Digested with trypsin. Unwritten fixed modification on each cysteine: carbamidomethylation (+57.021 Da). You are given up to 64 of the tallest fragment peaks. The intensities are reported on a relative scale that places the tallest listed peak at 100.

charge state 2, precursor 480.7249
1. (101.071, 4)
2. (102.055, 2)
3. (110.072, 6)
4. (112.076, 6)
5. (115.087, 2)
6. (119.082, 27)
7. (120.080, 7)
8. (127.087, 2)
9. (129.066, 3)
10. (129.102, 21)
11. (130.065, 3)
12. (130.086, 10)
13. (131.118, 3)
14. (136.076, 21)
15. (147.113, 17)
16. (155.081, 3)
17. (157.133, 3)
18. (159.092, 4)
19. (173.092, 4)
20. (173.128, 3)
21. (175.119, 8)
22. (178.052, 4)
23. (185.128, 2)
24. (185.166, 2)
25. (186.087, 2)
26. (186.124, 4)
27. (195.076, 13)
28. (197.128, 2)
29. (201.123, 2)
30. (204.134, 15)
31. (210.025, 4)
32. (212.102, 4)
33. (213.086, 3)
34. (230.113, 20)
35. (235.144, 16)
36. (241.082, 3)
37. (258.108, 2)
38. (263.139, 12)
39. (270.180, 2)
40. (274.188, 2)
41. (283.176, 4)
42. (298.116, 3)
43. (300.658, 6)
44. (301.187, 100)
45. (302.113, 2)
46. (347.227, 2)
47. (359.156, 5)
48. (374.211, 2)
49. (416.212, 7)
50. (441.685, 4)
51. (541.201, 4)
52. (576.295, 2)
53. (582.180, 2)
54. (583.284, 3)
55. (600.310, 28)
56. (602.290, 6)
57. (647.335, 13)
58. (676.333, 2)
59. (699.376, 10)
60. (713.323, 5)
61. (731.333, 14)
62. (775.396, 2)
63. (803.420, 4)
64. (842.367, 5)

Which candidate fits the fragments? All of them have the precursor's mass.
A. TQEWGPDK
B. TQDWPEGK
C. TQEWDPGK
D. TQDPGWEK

Candidate C, TQEWDPGK.

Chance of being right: 99%
Ion assignments:
mz,ion
147.11,y1+
204.13,y2+
301.19,y3+
416.21,y4+
602.29,y5+
731.33,y6+
230.11,b2+
359.16,b3+
129.10,y1-H2O+
130.09,y1-NH3+
186.12,y2-H2O+
283.18,y3-H2O+
713.32,y6-H2O+
842.37,y7-NH3+
212.10,b2-H2O+
213.09,b2-NH3+
127.09,int PG-CO
155.08,int PG
258.11,int QE
302.11,int WD
101.07,imm. Q
102.06,imm. E
159.09,imm. W